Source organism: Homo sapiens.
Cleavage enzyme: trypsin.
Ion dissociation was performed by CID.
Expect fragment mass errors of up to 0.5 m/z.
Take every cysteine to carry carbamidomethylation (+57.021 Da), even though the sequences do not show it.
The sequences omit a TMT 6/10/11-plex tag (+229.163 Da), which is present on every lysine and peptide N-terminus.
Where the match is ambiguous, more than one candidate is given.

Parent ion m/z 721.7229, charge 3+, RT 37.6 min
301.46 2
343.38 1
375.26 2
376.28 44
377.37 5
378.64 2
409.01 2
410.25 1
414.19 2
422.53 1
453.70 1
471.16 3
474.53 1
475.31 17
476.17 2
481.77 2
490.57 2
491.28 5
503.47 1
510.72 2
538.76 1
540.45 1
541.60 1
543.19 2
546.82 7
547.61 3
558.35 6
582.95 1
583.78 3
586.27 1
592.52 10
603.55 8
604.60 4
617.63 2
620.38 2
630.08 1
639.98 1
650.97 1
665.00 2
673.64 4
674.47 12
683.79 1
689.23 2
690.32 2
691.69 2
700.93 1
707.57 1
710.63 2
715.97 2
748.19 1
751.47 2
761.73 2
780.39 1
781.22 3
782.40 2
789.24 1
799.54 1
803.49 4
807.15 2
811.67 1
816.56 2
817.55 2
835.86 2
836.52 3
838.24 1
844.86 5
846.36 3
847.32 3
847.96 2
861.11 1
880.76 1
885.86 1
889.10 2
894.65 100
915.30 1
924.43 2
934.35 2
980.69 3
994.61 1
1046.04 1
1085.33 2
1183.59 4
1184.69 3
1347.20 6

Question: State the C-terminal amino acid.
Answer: K = lysine.

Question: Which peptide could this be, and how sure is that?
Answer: AIGSPGPDCVYVDQVK, probability 0.99

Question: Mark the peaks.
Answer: 894.65 [b_15++] | 376.28 [y_1] | 475.31 [y_2] | 592.52 [b_10++] | 603.55 [y_3] | 558.35 [b_4] | 844.86 [b_14++] | 377.37 [y_1 isotope] | 604.60 [y_3 isotope] | 1183.59 [b_10] | 803.49 [y_12++] | 980.69 [y_6] | 1184.69 [b_10 isotope] | 414.19 [b_2] | 476.17 [y_2 isotope] | 924.43 [b_8]

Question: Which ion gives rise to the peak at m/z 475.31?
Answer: Ion y_2 is the peak at m/z 475.31: the last 2 residues (VK), charge 1+.

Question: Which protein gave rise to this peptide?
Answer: Protein inturned (INTU, Q9ULD6), residues 614 to 629.

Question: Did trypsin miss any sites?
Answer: There are none.